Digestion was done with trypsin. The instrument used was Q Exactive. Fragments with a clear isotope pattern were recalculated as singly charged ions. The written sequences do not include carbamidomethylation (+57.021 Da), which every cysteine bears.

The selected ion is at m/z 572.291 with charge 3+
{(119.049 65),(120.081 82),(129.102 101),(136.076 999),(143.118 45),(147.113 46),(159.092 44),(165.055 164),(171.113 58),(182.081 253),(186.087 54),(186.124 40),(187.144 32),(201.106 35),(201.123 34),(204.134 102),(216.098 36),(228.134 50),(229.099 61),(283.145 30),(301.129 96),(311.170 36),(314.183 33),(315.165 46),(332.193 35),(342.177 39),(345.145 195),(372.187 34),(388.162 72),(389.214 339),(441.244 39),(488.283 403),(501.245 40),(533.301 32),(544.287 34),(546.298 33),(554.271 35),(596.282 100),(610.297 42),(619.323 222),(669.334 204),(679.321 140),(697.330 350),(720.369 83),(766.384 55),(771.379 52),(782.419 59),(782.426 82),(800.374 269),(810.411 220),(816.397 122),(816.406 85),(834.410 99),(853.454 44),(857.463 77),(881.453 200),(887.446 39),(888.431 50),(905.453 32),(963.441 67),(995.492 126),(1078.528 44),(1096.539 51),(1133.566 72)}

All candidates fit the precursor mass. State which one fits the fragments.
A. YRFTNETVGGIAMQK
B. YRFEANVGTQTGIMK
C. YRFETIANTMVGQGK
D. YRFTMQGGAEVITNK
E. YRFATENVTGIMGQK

YRFETIANTMVGQGK, option C.

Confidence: 0.99
Peak labels:
y1 147.113
y2 204.134
y3 332.193
y4 389.214
y5 488.283
y6 619.323
y7 720.369
y8 834.410
y9 905.453
b4 596.282
b5 697.330
b6 810.411
b7 881.453
b8 995.492
b9 1096.539
y1-18 129.102
y2-18 186.124
y3-18 314.183
y3-17 315.165
y4-17 372.187
y8-18 816.406
y9-18 887.446
y9-17 888.431
b5-18 679.321
b9-18 1078.528
a5 669.334
a6 782.419
a7 853.454
AN internal 186.087
NT internal 216.098
VGQG internal 342.177
imm F 120.081
imm Y 136.076